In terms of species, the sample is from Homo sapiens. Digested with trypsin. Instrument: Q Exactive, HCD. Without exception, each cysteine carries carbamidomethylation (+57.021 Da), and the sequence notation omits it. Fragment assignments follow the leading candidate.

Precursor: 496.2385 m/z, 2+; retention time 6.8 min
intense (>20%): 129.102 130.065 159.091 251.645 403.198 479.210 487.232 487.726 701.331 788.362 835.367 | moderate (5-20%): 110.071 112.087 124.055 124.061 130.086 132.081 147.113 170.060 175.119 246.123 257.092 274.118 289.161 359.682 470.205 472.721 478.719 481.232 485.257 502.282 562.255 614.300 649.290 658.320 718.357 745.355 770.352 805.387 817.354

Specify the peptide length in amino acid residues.
9 residues.

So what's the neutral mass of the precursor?
Subtract 1.00728 from the m/z and multiply the result by 2: 990.462 Da.

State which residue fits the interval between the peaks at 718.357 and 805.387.
It works out to 87.030, which fits serine (S) (residue mass 87.032).

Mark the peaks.
y1 175.119, y3 289.161, y5 502.282, y5++ 251.645, y7 718.357, y7++ 359.682, y8 805.387, y8++ 403.198, b2 274.118, b8 817.354, y5-NH3 485.257, y6-NH3 614.300, y7-NH3 701.331, y8-NH3 788.362, a2 246.123, prec-H2O++ 487.232, prec-NH3++ 487.726, Imm-R-NH3 112.087, Imm-W 159.091

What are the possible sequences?
WSSEGRGGR
Confidence: high

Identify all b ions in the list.
b2 and b8.

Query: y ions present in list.
y1, y3, y5, y7 and y8.

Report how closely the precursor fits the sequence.
Theoretical m/z = 496.2388, thus error = -0.7 ppm.

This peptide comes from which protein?
Inactive ADP-ribosyltransferase ARH2 (ADPRHL1, Q8NDY3), residues 263 to 271.